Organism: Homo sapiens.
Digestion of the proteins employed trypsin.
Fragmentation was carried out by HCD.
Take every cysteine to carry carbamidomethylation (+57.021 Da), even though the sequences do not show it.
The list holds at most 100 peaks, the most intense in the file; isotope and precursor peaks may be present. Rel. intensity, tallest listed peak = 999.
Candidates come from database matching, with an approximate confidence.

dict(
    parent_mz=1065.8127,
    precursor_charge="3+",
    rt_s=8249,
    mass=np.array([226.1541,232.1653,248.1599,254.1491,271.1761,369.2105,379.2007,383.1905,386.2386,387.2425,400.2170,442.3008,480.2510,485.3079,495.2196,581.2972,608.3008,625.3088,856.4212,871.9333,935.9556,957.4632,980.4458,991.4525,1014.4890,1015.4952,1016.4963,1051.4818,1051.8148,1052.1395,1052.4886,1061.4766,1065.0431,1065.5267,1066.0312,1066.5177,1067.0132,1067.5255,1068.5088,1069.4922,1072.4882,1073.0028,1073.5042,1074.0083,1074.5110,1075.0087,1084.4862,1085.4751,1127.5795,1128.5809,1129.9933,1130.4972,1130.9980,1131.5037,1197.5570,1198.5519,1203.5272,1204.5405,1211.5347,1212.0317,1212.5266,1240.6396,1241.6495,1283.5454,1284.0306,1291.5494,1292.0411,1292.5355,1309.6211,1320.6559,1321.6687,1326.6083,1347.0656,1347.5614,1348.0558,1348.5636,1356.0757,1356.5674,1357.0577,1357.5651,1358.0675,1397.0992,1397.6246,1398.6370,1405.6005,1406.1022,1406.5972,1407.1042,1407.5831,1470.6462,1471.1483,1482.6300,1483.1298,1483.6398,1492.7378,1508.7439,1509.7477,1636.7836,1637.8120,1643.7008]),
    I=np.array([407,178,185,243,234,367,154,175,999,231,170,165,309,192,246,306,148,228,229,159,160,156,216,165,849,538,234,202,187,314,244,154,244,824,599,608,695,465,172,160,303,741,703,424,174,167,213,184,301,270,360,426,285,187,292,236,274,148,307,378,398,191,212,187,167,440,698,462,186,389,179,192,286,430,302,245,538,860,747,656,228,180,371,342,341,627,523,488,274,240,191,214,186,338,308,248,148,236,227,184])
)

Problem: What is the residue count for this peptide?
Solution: 27 residues.

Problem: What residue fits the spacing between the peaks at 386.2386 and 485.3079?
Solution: The spacing comes out at 99.0693. That corresponds to valine (V), residue mass 99.0684.

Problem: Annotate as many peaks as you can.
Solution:
| m/z | ion |
|---|---|
| 248.1599 | y_2 |
| 369.2105 | b_3-NH3 |
| 379.2007 | y_3 |
| 386.2386 | b_3 |
| 387.2425 | b_3 isotope |
| 480.2510 | y_4 |
| 485.3079 | b_4 |
| 581.2972 | y_5 |
| 856.4212 | y_7 |
| 957.4632 | y_8 |
| 1014.4890 | y_9 |
| 1015.4952 | y_9 isotope |
| 1016.4963 | y_9 2nd isotope |
| 1052.4886 | b_8 |
| 1072.4882 | y_19^2 |
| 1127.5795 | y_10 |
| 1128.5809 | y_10 isotope |
| 1129.9933 | y_20^2 |
| 1130.4972 | y_20^2 isotope |
| 1130.9980 | y_20^2 2nd isotope |
| 1131.5037 | y_20^2 3rd isotope |
| 1211.5347 | y_21^2 |
| 1212.0317 | y_21^2 isotope |
| 1212.5266 | y_21^2 2nd isotope |
| 1240.6396 | y_11 |
| 1241.6495 | y_11 isotope |
| 1291.5494 | y_22^2 |
| 1292.0411 | y_22^2 isotope |
| 1292.5355 | y_22^2 2nd isotope |
| 1347.0656 | y_23-H2O^2 |
| 1347.5614 | y_23-H2O^2 isotope |
| 1348.0558 | y_23-H2O^2 2nd isotope |
| 1348.5636 | y_23-H2O^2 3rd isotope |
| 1356.0757 | y_23^2 |
| 1356.5674 | y_23^2 isotope |
| 1357.0577 | y_23^2 2nd isotope |
| 1357.5651 | y_23^2 3rd isotope |
| 1397.0992 | y_24-NH3^2 |
| 1405.6005 | y_24^2 |
| 1406.1022 | y_24^2 isotope |
| 1406.5972 | y_24^2 2nd isotope |
| 1407.1042 | y_24^2 3rd isotope |
| 1492.7378 | y_13 |
| 1636.7836 | y_15 |

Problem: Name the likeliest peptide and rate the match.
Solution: [+43.0058]-TIKVECYDYDNDGSHDLIGTFQTTMTK [near certain, 98%]

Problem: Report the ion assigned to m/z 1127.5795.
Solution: m/z 1127.5795 is identified as y_10, representing the last 10 residues (IGTFQTTMTK), charge 1+.